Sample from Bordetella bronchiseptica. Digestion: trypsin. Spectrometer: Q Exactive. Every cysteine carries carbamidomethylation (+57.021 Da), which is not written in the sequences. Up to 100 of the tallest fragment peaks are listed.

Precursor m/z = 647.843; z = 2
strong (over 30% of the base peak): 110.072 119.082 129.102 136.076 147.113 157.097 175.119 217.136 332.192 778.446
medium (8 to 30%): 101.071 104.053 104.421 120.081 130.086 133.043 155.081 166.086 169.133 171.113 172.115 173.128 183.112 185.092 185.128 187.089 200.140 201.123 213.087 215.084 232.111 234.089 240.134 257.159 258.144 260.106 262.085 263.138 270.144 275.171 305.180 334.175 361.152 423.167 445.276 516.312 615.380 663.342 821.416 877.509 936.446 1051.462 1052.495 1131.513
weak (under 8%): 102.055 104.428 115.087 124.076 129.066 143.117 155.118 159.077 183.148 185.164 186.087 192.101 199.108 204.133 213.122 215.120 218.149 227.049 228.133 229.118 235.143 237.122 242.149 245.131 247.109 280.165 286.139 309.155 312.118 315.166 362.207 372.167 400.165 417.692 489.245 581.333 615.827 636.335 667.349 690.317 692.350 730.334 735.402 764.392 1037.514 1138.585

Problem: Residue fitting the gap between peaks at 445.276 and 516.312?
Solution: The gap amounts to 71.036; the matching residue is alanine (A) at residue mass 71.037.

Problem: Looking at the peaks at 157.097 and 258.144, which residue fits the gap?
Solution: They sit 101.047 apart, and that matches threonine (T) (residue mass 101.048).

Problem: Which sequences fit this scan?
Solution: GVTCVYVAIGQK
Confidence: 0.99
Could also be: none in contention

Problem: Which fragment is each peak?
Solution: 147.113 y1+, 275.171 y2+, 332.192 y3+, 445.276 y4+, 516.312 y5+, 615.380 y6+, 778.446 y7+, 877.509 y8+, 1138.585 y10+, 157.097 b2+, 258.144 b3+, 130.086 y1-NH3+, 257.159 y2-H2O+, 315.166 y3-NH3+, 240.134 b3-H2O+, 400.165 b4-H2O+, 129.102 a2+, 242.149 AIG internal, 334.175 YVA internal, 361.152 VTC internal, 362.207 VYV internal, 423.167 CVY internal, 101.071 immonium Q, 133.043 immonium C(cam), 136.076 immonium Y

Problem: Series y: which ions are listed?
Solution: y1, y2, y3, y4, y5, y6, y7, y8 and y10.

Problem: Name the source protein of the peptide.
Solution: ATP synthase subunit alpha (atpA, Q7WEM7), residues 190 to 201.